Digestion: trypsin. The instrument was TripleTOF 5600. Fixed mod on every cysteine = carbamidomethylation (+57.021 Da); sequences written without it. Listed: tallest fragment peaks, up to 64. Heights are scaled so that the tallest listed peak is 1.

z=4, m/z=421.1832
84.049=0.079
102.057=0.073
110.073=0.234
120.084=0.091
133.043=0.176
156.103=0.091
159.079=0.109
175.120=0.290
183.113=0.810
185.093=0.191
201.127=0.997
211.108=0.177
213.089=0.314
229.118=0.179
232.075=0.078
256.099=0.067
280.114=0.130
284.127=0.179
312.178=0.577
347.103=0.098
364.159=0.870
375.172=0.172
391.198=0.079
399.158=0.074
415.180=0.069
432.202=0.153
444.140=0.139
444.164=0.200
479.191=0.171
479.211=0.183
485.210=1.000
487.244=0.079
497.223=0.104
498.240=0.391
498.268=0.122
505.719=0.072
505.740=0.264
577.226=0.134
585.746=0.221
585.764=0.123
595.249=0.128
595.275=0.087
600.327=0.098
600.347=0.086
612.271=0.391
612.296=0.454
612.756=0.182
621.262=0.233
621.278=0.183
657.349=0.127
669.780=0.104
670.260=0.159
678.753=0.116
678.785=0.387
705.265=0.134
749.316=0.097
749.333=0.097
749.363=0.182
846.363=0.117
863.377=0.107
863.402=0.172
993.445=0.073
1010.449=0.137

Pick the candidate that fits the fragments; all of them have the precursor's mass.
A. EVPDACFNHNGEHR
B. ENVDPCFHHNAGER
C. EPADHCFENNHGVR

Candidate A, EVPDACFNHNGEHR. The b and y ions that match come to 15 for A, 1 for B and 1 for C.

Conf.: 0.99
What each peak is:
175.120  y1+
312.178  y2+
498.240  y4+
612.296  y5+
749.333  y6+
375.172  y6++
863.377  y7+
432.202  y7++
1010.449  y8+
505.740  y8++
585.746  y9++
678.785  y11++
485.210  y12+++
364.159  y12++++
229.118  b2+
621.262  b11++
595.249  y5-NH3+
846.363  y7-NH3+
993.445  y8-NH3+
497.223  y8-NH3++
577.226  y9-NH3++
612.271  y10-H2O++
612.756  y10-NH3++
669.780  y11-H2O++
670.260  y11-NH3++
211.108  b2-H2O+
232.075  int AC
347.103  int DAC
705.265  int PDACFN
110.073  H immonium
133.043  C(cam) immonium